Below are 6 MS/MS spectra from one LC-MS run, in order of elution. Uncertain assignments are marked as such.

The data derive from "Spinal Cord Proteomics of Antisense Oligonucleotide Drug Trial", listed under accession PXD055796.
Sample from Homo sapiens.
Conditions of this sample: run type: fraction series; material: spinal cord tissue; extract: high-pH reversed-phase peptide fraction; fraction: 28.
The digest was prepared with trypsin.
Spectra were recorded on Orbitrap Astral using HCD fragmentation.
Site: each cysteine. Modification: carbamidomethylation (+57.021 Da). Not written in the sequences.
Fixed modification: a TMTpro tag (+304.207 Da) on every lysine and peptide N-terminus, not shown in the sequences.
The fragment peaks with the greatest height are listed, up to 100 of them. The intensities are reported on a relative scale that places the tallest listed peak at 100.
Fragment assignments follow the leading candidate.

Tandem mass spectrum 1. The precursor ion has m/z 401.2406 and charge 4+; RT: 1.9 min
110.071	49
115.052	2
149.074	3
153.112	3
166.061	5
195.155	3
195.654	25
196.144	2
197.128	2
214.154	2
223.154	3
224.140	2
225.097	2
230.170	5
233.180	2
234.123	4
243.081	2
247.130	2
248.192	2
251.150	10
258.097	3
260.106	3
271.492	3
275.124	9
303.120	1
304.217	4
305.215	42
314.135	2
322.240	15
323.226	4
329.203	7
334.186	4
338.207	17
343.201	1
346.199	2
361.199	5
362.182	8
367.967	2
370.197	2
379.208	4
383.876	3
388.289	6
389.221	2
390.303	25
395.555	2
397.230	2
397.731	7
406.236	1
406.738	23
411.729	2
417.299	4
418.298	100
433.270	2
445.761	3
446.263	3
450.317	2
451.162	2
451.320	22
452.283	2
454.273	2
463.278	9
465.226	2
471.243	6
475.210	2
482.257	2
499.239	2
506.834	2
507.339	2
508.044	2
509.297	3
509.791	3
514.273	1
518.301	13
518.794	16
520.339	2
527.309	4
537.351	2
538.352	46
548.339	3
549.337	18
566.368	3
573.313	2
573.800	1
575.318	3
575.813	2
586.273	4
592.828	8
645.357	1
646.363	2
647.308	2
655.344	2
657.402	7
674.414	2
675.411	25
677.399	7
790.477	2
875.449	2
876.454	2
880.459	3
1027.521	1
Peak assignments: {"y1": 451.32, "y2": 538.35, "y3": 675.41, "y3++": 338.21, "y4++": 406.74, "y4+++": 271.49, "y5++": 463.28, "y6++": 527.31, "y7++": 592.83, "y7+++": 395.56, "b1": 418.30, "b2": 549.34, "b3": 677.40, "b4": 790.48, "y2-H2O": 520.34, "y3-H2O": 657.40, "y3-H2O++": 329.20, "y4-H2O++": 397.73, "y5-H2O++": 454.27, "y6-H2O++": 518.30, "y6-NH3++": 518.79, "a1": 390.30, "internal LH-CO": 223.15, "internal HS": 225.10, "internal HH-CO": 247.13, "internal LH": 251.15, "internal MQ": 260.11, "internal HH": 275.12, "internal QLH": 379.21, "H immonium": 110.07, "whole tag": 305.22}
Ranking: {"IMQLHHSK": "high"}

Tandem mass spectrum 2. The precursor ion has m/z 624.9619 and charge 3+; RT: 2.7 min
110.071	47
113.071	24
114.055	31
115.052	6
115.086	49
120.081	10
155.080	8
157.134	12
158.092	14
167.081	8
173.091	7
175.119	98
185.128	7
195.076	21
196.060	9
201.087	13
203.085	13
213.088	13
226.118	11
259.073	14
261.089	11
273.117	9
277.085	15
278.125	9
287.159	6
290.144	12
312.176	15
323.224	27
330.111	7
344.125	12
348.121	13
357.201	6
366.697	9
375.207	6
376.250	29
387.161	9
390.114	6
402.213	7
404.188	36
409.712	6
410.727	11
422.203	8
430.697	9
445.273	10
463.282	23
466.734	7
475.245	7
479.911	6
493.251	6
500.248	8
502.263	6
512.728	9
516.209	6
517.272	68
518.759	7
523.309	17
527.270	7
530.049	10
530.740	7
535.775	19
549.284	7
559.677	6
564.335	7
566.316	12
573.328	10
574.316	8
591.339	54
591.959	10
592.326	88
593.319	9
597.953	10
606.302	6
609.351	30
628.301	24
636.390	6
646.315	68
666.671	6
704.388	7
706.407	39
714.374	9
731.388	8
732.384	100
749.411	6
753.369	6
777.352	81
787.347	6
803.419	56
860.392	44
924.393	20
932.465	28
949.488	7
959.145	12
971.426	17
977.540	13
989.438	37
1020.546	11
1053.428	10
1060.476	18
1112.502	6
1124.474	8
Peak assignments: {"y1": 175.12, "y2": 290.14, "y3": 404.19, "y4": 517.27, "y5": 646.32, "y6": 777.35, "y7": 924.39, "y8": 1053.43, "y9": 1124.47, "b1": 376.25, "b2": 463.28, "b3": 592.33, "b4": 749.41, "b4++": 375.21, "b5++": 410.73, "b6": 949.49, "b6++": 475.25, "y1-NH3": 158.09, "y2-NH3": 273.12, "y3-NH3": 387.16, "y4-NH3": 500.25, "y5-H2O": 628.30, "y7-CH4SO": 860.39, "y8-CH4SO": 989.44, "y9-CH4SO": 1060.48, "b2-H2O": 445.27, "b3-H2O": 574.32, "b4-H2O": 731.39, "b4-NH3": 732.38, "b4-NH3++": 366.70, "b5-NH3": 803.42, "b5-NH3++": 402.21, "b6-NH3": 932.47, "b6-NH3++": 466.73, "a3": 564.34, "internal AE-CO": 173.09, "internal AE": 201.09, "internal EM[Oxidation]-H2O": 259.07, "internal ME": 261.09, "internal EM[Oxidation]": 277.09, "internal AEM[Oxidation]-H2O": 330.11, "internal AEM[Oxidation]": 348.12}
Ranking: {"ASER[Deamidated]AEM[Oxidation]MELNDR": "fairly high"}

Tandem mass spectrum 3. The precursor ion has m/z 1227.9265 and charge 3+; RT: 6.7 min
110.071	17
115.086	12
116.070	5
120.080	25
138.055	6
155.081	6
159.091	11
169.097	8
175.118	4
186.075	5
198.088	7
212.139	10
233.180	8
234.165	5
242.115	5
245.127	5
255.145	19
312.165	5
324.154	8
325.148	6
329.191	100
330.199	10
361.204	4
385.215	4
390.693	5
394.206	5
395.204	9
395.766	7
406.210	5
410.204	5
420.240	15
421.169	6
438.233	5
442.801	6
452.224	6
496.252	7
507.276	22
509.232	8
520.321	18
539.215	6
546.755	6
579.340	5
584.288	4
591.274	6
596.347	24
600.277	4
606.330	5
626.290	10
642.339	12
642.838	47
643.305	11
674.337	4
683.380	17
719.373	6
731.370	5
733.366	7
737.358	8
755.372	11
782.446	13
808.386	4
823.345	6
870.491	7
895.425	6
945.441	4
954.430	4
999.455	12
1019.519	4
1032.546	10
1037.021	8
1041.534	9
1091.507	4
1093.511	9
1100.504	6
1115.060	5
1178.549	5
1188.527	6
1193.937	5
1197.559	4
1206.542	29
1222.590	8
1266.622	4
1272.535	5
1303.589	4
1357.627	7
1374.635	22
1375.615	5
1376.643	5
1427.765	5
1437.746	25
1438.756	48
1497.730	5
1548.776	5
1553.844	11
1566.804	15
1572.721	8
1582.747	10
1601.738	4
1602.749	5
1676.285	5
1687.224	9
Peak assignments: {"y1": 175.12, "y3": 329.19, "y6": 596.35, "y7": 683.38, "y8": 782.45, "y10": 1032.55, "y13++": 642.34, "y15": 1437.75, "y15++": 719.37, "y16": 1566.80, "b1": 420.24, "b2": 507.28, "b4": 733.37, "b8": 1206.54, "b9": 1303.59, "b10": 1374.64, "y3-NH3": 312.17, "y16-H2O": 1548.78, "b6-H2O": 945.44, "b8-H2O": 1188.53, "a8": 1178.55, "internal PEP": 324.15, "internal PGPPG": 406.21, "internal PGYSVS": 591.27, "y13++ isotope": 642.84, "y15 isotope": 1438.76}
Ranking: {"DSPETEENPAPEPRSATEPGPPGYSVSPAVPGR via the M+3 peak": "medium", "DSPETEEN[Deamidated]PAPEPRSATEPGPPGYSVSPAVPGR via the M+2 peak": "very low"}

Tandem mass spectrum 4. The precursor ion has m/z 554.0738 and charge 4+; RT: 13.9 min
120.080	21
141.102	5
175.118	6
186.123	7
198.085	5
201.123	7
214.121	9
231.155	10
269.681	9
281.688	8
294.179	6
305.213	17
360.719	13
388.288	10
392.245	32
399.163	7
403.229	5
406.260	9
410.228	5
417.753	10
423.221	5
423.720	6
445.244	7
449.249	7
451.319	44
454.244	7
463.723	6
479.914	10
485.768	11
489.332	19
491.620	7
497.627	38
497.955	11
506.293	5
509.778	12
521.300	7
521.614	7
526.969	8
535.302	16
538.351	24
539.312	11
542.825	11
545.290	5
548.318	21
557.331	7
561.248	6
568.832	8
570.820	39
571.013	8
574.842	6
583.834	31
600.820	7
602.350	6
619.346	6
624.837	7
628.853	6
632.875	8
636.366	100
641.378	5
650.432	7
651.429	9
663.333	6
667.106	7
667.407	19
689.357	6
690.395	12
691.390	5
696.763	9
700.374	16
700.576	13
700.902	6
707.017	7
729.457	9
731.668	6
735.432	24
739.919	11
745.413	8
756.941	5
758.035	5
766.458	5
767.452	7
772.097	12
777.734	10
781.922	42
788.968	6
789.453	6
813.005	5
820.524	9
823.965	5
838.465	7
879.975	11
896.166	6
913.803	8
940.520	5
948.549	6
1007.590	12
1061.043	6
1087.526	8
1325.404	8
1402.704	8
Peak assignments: {"y1": 451.32, "y2": 538.35, "y2++": 269.68, "y3": 651.43, "y7++": 548.32, "y8++": 583.83, "y10++": 690.40, "y11++": 739.92, "y12++": 789.45, "b1": 392.25, "b3": 636.37, "b4": 735.43, "b6": 948.55, "y7-H2O++": 539.31, "y8-H2O++": 574.84, "F immonium": 120.08, "whole tag": 305.21}
Ranking: {"SPFVVNVAPPLDLSK and a sodium ion in place of a proton (+21.982 Da), position not fixed by the fragments": "fairly high"}

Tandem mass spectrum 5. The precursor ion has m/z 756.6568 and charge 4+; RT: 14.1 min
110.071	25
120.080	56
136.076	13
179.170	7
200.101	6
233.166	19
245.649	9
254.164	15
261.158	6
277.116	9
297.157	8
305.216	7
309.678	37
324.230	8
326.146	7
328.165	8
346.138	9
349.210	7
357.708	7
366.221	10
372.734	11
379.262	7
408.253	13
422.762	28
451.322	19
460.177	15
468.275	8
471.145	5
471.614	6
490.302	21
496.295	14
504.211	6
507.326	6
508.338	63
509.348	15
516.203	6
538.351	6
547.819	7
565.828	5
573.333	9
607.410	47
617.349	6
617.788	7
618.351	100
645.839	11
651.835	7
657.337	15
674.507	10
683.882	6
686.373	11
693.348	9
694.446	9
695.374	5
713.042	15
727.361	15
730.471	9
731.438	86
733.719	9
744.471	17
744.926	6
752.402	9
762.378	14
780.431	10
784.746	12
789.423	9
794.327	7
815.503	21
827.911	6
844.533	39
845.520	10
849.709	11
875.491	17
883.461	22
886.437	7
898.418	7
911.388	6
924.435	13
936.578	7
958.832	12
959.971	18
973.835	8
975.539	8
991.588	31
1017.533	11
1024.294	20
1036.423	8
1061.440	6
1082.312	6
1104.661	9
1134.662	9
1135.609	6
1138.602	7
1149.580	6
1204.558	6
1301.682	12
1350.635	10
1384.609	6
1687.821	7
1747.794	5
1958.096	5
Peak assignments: {"y1": 451.32, "y2": 508.34, "y3": 607.41, "y4": 744.47, "y4++": 372.73, "y5": 815.50, "y5++": 408.25, "y6": 975.54, "y7": 1138.60, "y8": 1301.68, "y12++": 886.44, "y13++": 959.97, "b2": 490.30, "b3": 618.35, "b4": 731.44, "b5": 844.53, "b6": 991.59, "b7": 1104.66, "internal IF-CO": 233.17, "internal IF": 261.16, "internal FE": 277.12, "H immonium": 110.07, "F immonium": 120.08, "Y immonium": 136.08, "whole tag": 305.22}
Ranking: {"GQQLIFIFENNIYYCAHVGK via the M+1 peak": "high"}

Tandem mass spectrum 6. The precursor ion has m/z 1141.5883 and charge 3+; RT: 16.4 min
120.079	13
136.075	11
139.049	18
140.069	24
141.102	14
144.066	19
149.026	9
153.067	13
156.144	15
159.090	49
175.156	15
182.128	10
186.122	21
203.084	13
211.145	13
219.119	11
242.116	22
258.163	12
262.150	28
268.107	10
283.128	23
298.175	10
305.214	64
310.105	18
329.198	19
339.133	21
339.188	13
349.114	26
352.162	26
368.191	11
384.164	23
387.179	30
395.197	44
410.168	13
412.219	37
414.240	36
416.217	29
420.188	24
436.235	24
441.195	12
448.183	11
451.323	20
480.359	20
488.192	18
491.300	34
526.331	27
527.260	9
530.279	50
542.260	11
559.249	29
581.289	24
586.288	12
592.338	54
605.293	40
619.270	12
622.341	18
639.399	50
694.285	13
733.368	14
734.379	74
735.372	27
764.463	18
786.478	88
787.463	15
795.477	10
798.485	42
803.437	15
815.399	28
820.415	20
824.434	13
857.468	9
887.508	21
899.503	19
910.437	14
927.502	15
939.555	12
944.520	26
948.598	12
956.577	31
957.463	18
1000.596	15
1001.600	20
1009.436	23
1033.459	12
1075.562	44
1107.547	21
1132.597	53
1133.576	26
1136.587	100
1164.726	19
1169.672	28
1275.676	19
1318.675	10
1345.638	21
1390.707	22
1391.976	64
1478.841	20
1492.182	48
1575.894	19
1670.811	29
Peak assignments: {"y1": 451.32, "y3": 639.40, "y4": 786.48, "y5": 887.51, "y6": 1000.60, "b1": 491.30, "b3": 734.38, "b5": 944.52, "b6": 1075.56, "b7": 1132.60, "b8": 1318.68, "y18-NH3++": 1136.59, "b5-NH3": 927.50, "a2": 592.34, "internal PLSN": 412.22, "F immonium": 120.08, "W immonium": 159.09, "whole tag": 305.21, "y6 isotope": 1001.60}
Ranking: {"WENPLMGWASTADPLSNM[Oxidation]VLTFSTK via the M+2 peak": "medium", "WENPLMGWASTADP[Oxidation]LSNMVLTFSTK via the M+2 peak": "very low"}